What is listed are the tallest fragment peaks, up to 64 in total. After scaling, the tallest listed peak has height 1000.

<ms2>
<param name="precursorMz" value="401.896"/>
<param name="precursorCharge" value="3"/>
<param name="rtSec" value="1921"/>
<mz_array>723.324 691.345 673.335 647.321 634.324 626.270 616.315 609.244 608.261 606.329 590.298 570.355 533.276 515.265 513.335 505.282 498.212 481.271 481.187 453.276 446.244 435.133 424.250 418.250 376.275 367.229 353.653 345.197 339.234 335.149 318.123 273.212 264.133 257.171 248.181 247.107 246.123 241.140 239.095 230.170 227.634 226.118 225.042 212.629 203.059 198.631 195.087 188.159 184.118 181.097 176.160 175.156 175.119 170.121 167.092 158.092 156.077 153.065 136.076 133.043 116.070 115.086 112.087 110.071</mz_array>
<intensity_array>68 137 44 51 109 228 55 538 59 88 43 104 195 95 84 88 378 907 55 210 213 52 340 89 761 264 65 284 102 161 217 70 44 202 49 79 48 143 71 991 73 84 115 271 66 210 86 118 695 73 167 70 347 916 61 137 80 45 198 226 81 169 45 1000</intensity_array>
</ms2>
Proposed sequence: (+229.16)-DTSTGHK(+229.16), 99%
Molecular formula: C45[13C]8H88N12[15N]2O17
Theoretical neutral mass: 1202.6661 Da
Protein match: DNA-dependent protein kinase catalytic subunit (PRKDC, P78527)
Position in protein: 3544-3550
Observed mass: 1202.666 Da
Fragment matches:
| m/z | ion |
|---|---|
| 110.07 | immonium H |
| 230.17 | whole tag |
| 376.28 | y1 |
| 345.20 | b1 |
| 446.24 | b2 |
| 257.17 | y2++ |
| 533.28 | b3 |
| 691.35 | b5 |
| 634.32 | b4 |
| 570.36 | y3 |
| 515.27 | b3-H2O |
| 418.25 | a2 |
| 505.28 | a3 |
| 606.33 | a4 |
| 513.34 | y2 |
| 616.32 | b4-H2O |
| 673.34 | b5-H2O |
Apparently also in the isolation window: (+229.16)-HGGPQYC(+57.02)R (3+, m/z 401.87): y1 175.12, y2 335.15, b2 424.25, b3 481.27, y3 498.21, y4 626.27, y5 723.32

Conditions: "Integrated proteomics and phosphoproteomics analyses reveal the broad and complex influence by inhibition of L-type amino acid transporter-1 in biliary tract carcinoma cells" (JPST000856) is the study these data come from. Sampled organism(s): Homo sapiens. Conditions of this sample: strain: KKU-213; material: biliary tract cancer cells; extract: whole proteome. The digestion used trypsin. Source instrument: Q Exactive.